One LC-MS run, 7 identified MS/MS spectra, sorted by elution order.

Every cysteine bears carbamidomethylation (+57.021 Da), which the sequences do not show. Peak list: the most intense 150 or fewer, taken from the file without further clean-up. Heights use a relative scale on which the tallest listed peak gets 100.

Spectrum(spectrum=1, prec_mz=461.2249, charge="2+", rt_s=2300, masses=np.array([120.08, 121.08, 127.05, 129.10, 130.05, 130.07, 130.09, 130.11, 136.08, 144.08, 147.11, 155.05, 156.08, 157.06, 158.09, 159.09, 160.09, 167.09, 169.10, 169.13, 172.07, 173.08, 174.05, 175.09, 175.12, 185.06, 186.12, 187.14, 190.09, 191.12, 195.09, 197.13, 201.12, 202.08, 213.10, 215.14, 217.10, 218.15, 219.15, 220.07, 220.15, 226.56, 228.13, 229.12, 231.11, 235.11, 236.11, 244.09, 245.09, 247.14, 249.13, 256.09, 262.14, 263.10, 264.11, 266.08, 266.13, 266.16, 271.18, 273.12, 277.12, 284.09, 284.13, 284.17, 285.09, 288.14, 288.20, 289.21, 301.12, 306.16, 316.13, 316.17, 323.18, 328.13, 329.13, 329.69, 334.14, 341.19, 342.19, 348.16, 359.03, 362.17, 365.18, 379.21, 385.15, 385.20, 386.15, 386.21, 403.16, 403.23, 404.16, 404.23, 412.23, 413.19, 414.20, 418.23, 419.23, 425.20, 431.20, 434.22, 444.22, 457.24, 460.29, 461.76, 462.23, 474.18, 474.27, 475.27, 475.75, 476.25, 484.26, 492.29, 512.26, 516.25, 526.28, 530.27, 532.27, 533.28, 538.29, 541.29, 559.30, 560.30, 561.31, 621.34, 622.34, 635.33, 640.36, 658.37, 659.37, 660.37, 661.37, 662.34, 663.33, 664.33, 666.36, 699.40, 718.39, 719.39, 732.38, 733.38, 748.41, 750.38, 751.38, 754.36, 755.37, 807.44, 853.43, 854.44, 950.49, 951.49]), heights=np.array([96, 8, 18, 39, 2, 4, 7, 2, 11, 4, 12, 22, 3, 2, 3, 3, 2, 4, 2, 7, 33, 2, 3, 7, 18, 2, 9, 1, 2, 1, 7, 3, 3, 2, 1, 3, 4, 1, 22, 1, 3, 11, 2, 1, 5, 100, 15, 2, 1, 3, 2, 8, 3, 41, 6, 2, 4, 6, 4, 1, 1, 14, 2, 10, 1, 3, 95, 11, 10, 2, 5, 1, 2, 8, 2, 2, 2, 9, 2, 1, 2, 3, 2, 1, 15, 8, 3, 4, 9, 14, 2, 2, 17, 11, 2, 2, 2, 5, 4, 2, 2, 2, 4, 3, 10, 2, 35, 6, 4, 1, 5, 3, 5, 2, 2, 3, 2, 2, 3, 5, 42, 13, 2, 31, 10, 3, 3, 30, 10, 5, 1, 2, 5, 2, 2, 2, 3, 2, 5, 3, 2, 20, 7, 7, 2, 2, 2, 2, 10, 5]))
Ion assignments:
175.12 y1
288.20 y2
403.23 y3
474.27 y4
621.34 y5
750.38 y6
172.07 b2
301.12 b3
158.09 y1-NH3
271.18 y2-NH3
457.24 y4-NH3
155.05 b2-NH3
284.09 b3-NH3
144.08 a2
273.12 a3
334.14 int FAD
348.16 int EFA
120.08 imm F
121.08 imm F isotope
173.08 b2 isotope
285.09 b3-NH3 isotope
289.21 y2 isotope
475.27 y4 isotope
622.34 y5 isotope
751.38 y6 isotope
Interpretation: GNEFADIR
Estimated confidence: almost certain, 99%
Other contenders: none in contention

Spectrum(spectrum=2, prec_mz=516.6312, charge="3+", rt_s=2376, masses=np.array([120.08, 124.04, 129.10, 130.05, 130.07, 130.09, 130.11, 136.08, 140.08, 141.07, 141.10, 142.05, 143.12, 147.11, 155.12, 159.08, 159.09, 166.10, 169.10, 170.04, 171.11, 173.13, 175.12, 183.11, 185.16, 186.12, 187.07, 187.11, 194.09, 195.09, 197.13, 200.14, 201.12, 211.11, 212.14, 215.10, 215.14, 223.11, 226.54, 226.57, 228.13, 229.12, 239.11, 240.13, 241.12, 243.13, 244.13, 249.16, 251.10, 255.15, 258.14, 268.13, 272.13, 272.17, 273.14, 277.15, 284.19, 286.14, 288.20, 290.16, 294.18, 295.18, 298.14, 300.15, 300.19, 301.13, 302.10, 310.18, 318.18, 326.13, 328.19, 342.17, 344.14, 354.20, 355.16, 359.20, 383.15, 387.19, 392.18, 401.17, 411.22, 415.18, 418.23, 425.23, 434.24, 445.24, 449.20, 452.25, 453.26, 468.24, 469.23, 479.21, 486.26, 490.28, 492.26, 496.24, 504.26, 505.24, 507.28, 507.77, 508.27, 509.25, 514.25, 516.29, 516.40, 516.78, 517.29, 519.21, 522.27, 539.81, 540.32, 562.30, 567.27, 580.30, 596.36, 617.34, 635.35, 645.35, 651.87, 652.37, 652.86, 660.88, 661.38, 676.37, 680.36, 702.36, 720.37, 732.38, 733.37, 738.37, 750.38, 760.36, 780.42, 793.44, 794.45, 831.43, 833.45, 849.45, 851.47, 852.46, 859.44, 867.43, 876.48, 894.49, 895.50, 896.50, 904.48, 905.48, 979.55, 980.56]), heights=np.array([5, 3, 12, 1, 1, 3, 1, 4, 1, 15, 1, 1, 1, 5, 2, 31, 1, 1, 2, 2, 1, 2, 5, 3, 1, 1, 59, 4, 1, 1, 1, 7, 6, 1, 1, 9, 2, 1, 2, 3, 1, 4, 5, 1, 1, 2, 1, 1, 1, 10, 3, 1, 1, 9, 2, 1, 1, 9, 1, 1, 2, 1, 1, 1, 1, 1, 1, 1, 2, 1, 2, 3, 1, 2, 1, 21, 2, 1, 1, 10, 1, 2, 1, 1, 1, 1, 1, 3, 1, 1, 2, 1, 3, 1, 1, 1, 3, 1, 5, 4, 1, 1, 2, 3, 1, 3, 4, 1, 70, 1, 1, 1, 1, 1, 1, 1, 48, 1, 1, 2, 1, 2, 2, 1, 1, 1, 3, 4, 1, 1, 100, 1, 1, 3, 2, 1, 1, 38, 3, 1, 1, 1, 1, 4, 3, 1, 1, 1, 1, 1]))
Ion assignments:
147.11 y1
310.18 y2
780.42 y6
851.47 y7
979.55 y8
490.28 y8(2+)
539.81 y9(2+)
596.36 y10(2+)
660.88 y11(2+)
228.13 b2
129.10 y1-H2O
130.09 y1-NH3
833.45 y7-H2O
651.87 y11-H2O(2+)
211.11 b2-NH3
452.25 b4-H2O
200.14 a2
136.08 imm Y
453.26 b4-H2O isotope
540.32 y9(2+) isotope
652.37 y11-H2O(2+) isotope
661.38 y11(2+) isotope
852.46 y7 isotope
980.56 y8 isotope
Interpretation: NIELVKAEVNKYK
Estimated confidence: highly likely, 90%
Other contenders: none in contention
Probably mixed in: HTLIDGTFK, 2+, precursor 516.28. Ions: b2 239.11, y2 294.18, y5 567.27, b5 580.30, y6 680.36, b7 738.37, y7 793.44, y8 894.49

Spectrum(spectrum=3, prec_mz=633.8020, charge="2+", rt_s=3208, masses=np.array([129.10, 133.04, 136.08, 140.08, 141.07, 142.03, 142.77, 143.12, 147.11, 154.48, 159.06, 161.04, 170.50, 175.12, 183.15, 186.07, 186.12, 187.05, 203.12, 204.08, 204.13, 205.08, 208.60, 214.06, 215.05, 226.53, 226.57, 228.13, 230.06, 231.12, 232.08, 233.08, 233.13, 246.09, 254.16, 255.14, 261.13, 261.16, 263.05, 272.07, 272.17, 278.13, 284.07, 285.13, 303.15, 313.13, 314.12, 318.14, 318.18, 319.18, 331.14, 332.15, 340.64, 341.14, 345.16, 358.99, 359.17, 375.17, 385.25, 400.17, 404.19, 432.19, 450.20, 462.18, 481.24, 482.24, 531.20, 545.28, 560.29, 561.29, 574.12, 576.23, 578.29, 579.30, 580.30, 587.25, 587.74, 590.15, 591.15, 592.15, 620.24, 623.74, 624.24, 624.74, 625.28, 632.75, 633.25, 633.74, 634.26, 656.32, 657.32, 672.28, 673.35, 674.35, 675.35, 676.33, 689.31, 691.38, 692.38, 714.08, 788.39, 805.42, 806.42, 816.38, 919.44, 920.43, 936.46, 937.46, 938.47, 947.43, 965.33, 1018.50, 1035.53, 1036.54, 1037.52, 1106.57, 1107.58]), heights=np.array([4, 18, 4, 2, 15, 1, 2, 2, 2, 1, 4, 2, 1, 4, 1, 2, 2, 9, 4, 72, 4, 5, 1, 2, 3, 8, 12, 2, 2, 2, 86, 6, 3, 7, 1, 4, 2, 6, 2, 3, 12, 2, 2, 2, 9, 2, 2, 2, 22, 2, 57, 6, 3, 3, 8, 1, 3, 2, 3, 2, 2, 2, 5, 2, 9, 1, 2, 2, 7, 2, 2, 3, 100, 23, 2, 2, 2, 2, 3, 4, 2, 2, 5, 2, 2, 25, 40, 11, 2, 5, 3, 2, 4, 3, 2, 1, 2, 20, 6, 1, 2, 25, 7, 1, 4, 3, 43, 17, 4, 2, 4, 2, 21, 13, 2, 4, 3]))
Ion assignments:
147.11 y1
204.13 y2
261.16 y3
318.18 y4
481.24 y5
578.29 y6
691.38 y7
805.42 y8
936.46 y9
1035.53 y10
1106.57 y11
232.08 b2
331.14 b3
462.18 b4
576.23 b5
689.31 b6
129.10 y1-H2O
186.12 y2-H2O
788.39 y8-NH3
919.44 y9-NH3
1018.50 y10-NH3
214.06 b2-H2O
313.13 b3-H2O
672.28 b6-NH3
133.04 a1
204.08 a2
303.15 a3
625.28 p-NH3(2+)
203.12 int VM-CO
228.13 int NL
231.12 int VM
233.13 int PY-CO
246.09 int MN
261.13 int PY
318.14 int PYG
345.16 int VMN
359.17 int MNL
375.17 int PYGG
432.19 int PYGGG
136.08 imm Y
205.08 a2 isotope
233.08 b2 isotope
319.18 y4 isotope
332.15 b3 isotope
482.24 y5 isotope
579.30 y6 isotope
580.30 y6 2nd isotope
692.38 y7 isotope
806.42 y8 isotope
920.43 y9-NH3 isotope
937.46 y9 isotope
938.47 y9 2nd isotope
1036.54 y10 isotope
Interpretation: CAVMNLPYGGGK
Estimated confidence: almost certain, 99%
Other contenders: none in contention

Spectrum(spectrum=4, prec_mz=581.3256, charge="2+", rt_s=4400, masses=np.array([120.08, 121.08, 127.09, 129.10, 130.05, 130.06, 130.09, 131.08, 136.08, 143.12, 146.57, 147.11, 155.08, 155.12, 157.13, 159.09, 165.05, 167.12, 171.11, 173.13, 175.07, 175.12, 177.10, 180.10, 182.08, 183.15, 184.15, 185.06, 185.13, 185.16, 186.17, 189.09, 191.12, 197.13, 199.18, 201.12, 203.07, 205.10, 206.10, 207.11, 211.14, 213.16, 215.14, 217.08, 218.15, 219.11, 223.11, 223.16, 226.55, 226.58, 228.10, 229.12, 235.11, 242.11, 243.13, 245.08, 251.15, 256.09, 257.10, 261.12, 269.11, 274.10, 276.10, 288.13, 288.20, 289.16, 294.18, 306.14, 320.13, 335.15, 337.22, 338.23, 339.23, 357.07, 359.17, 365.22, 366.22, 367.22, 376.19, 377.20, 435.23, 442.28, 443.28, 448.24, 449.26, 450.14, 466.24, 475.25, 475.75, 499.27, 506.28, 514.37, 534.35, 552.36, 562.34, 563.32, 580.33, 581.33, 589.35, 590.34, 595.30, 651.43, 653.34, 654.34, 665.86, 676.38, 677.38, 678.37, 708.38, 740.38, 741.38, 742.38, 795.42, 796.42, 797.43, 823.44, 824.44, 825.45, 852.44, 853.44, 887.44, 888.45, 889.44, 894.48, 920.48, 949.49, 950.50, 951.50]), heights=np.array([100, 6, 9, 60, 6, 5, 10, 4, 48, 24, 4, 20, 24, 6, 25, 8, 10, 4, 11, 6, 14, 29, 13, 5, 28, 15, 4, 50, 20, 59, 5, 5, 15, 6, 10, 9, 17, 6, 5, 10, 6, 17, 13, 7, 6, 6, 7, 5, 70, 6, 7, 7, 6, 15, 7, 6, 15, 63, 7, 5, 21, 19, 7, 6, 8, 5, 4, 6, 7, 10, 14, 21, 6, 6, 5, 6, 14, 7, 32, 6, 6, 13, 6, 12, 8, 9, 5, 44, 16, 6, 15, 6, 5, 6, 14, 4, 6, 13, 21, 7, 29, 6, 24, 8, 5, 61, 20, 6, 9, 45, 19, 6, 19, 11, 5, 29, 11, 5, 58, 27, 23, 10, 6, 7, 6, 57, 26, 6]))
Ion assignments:
175.12 y1
335.15 y2
448.24 y3
595.30 y4
708.38 y5
795.42 y6
852.44 y7
949.49 y8
475.25 y8(2+)
213.16 b2
466.24 y8-H2O(2+)
185.16 a2
242.11 int PGS
120.08 imm F
121.08 imm F isotope
186.17 a2 isotope
475.75 y8(2+) isotope
796.42 y6 isotope
853.44 y7 isotope
950.50 y8 isotope
Interpretation: VIPGSLFICR
Estimated confidence: almost certain, 99%
Other contenders: none in contention

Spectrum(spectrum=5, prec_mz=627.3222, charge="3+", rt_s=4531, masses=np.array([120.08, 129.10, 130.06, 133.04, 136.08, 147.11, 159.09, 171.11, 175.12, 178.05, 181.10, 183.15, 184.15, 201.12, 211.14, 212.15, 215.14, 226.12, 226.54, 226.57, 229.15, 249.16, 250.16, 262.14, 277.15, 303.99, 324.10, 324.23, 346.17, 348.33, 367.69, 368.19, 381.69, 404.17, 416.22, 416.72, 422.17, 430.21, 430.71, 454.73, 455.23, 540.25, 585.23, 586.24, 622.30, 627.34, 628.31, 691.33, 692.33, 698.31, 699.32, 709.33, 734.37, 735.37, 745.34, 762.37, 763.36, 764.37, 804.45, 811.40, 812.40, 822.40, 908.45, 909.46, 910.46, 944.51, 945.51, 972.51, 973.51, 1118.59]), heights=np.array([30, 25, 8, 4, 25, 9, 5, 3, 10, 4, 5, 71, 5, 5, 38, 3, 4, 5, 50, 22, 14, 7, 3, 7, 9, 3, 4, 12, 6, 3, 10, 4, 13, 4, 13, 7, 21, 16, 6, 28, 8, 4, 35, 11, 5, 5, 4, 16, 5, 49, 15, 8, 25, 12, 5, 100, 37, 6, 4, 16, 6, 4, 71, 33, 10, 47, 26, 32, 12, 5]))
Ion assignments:
147.11 y1
262.14 y2
422.17 y3
585.23 y4
698.31 y5
811.40 y6
908.45 y7
454.73 y7(2+)
1118.59 y9
691.33 b5
346.17 b5(2+)
762.37 b6
381.69 b6(2+)
430.21 b7(2+)
972.51 b8
129.10 y1-H2O
745.34 b6-NH3
734.37 a6
944.51 a8
183.15 int PI-CO
211.14 int PI
226.12 int GAP
249.16 int IY-CO
277.15 int IY
324.10 int YC
324.23 int IPI
133.04 imm C(cam)
136.08 imm Y
159.09 imm W
184.15 int PI-CO isotope
212.15 int PI isotope
430.71 b7(2+) isotope
455.23 y7(2+) isotope
586.24 y4 isotope
692.33 b5 isotope
699.32 y5 isotope
735.37 a6 isotope
763.36 b6 isotope
764.37 b6 2nd isotope
812.40 y6 isotope
909.46 y7 isotope
910.46 y7 2nd isotope
945.51 a8 isotope
973.51 b8 isotope
Interpretation: QRYWGAPIPIIYCDK
Estimated confidence: almost certain, 99%
Other contenders: none in contention

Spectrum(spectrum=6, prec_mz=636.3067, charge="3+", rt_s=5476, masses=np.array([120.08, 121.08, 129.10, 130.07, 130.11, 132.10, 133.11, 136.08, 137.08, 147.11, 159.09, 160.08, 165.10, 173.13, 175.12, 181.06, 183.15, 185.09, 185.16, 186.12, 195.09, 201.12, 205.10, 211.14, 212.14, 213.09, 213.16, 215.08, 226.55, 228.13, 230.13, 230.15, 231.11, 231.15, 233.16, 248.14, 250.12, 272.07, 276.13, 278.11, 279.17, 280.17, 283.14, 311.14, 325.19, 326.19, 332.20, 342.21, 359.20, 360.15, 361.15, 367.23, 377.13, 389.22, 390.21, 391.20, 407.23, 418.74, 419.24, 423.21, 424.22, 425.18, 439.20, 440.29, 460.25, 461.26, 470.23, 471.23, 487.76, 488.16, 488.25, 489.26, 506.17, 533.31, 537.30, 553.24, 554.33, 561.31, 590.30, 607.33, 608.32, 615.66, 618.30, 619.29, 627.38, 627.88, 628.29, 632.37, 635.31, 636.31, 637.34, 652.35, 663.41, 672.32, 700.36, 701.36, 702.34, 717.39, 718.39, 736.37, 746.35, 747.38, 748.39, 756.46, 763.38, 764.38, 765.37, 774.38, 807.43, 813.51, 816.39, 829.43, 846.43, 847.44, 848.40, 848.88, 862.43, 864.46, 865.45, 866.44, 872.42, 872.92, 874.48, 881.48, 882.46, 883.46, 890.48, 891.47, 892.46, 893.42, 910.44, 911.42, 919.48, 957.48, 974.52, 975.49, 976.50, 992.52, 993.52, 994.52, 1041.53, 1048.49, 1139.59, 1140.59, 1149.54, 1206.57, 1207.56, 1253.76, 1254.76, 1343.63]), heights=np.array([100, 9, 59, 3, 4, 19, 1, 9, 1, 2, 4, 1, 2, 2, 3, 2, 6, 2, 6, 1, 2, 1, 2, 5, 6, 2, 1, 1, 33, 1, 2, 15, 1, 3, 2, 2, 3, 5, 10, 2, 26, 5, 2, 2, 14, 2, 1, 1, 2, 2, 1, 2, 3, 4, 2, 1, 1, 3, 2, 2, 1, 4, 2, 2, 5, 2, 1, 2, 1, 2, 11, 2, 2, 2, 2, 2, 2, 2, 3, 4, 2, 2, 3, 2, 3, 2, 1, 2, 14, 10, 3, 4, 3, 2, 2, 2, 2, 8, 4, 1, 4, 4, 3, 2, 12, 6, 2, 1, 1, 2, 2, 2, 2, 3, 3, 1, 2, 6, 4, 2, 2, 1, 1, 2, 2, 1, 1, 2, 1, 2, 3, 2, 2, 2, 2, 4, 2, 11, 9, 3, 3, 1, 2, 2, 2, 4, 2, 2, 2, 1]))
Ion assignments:
175.12 y1
561.31 y4
747.38 y5
862.43 y6
1048.49 y7
1149.54 y8
1206.57 y9
1343.63 y10
672.32 y10(2+)
774.38 y12(2+)
213.16 b2
185.16 a2
332.20 a3
636.31 p(3+)
120.08 imm F
159.09 imm W
121.08 imm F isotope
Interpretation: VLM[Oxidation]GFHGTWDWSWIR
Estimated confidence: almost certain, 99%
Other contenders: none in contention

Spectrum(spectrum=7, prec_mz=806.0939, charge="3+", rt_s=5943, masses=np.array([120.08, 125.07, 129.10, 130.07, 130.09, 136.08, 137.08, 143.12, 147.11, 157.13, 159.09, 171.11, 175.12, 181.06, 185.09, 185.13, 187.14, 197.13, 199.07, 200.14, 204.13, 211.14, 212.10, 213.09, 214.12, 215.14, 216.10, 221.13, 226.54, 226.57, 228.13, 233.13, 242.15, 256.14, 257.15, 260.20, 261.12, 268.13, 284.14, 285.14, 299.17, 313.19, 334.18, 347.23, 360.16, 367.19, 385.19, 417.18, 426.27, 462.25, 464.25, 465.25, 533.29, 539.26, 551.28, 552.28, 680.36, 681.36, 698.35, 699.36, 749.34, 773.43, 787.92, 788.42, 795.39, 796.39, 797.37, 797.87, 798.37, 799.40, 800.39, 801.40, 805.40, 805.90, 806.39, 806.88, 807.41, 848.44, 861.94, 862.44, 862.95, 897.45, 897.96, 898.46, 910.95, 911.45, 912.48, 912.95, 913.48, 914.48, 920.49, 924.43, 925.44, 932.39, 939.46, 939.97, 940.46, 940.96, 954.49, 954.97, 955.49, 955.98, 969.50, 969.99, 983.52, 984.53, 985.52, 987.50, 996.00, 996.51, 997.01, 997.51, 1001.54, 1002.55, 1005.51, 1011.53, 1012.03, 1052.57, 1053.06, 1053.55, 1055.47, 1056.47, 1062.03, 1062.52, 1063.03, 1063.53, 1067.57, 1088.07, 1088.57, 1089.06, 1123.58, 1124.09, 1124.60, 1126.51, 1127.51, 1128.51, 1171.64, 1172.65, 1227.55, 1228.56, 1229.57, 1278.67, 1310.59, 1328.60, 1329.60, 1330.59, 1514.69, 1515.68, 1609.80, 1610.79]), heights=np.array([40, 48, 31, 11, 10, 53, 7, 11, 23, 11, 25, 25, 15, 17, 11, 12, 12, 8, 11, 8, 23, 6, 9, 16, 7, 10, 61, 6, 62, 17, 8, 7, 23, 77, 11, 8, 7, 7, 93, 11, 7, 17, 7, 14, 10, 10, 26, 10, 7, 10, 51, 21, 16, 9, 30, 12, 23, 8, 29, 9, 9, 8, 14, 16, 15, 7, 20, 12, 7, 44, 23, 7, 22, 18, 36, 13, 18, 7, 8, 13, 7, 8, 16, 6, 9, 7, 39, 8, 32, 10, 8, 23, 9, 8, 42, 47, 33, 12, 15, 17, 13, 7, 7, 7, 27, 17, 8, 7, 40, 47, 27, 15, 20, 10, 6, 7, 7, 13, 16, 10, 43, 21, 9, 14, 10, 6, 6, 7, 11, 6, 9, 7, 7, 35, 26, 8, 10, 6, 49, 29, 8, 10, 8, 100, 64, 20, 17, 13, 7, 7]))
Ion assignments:
175.12 y1
787.92 y13(2+)
910.95 y15(2+)
939.46 y16(2+)
996.00 y17(2+)
1088.07 y19(2+)
1123.58 y20(2+)
171.11 b2
242.15 b3
313.19 b4
426.27 b5
143.12 a2
788.42 y13(2+) isotope
911.45 y15(2+) isotope
939.97 y16(2+) isotope
940.46 y16(2+) 2nd isotope
940.96 y16(2+) 3rd isotope
996.51 y17(2+) isotope
997.01 y17(2+) 2nd isotope
997.51 y17(2+) 3rd isotope
1088.57 y19(2+) isotope
1089.06 y19(2+) 2nd isotope
1124.09 y20(2+) isotope
1124.60 y20(2+) 2nd isotope
Interpretation: VAAAILGMDISELTCVVLNRDR
Estimated confidence: highly likely, 90%
Other contenders: none in contention

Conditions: The biological source of the sample is Fervidobacterium pennivorans DSM 9078. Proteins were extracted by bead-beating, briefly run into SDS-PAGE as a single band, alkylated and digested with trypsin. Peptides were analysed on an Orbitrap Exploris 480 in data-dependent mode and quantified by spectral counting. Recorded for this sample: strain: DSM 9078; genome: CP003260. Peptides were produced with trypsin as the protease. Instrument of acquisition: Orbitrap Exploris 480.